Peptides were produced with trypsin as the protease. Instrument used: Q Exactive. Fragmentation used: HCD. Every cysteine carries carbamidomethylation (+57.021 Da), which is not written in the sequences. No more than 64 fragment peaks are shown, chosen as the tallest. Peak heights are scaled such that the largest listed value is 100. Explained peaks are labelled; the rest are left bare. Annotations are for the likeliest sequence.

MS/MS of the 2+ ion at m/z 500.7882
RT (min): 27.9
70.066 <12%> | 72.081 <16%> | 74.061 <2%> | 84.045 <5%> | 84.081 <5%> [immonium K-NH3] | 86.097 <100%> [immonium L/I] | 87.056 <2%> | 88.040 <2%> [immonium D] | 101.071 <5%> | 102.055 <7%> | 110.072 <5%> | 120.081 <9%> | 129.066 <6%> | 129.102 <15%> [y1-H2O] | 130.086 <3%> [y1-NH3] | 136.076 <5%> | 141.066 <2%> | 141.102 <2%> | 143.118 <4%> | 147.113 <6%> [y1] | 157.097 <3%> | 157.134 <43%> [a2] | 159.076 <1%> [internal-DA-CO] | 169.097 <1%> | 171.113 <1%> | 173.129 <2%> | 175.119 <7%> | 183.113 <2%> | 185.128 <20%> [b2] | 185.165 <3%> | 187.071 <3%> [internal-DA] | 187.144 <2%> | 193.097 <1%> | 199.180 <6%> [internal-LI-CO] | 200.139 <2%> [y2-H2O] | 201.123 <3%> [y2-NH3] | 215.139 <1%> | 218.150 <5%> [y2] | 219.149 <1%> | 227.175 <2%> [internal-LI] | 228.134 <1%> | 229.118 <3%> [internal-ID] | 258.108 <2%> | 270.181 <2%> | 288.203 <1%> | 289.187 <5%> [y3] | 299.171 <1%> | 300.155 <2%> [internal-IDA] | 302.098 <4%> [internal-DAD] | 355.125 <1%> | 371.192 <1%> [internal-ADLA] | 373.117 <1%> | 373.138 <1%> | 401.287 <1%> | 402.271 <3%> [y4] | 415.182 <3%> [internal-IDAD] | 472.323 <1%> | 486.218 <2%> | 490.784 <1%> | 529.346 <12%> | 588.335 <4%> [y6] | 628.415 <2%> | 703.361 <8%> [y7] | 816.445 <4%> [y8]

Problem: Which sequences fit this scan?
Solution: ALIDADLAAK
Confidence: secure, 99%
Alternatives: none

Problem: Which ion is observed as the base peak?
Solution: The peak at m/z 86.097 comes from immonium L/I, that is, the immonium ion of leucine or isoleucine.

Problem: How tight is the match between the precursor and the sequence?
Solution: We calculate m/z 500.7873, so the error is +1.8 ppm.

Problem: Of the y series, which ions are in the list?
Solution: y1, y2, y3, y4, y6, y7 and y8.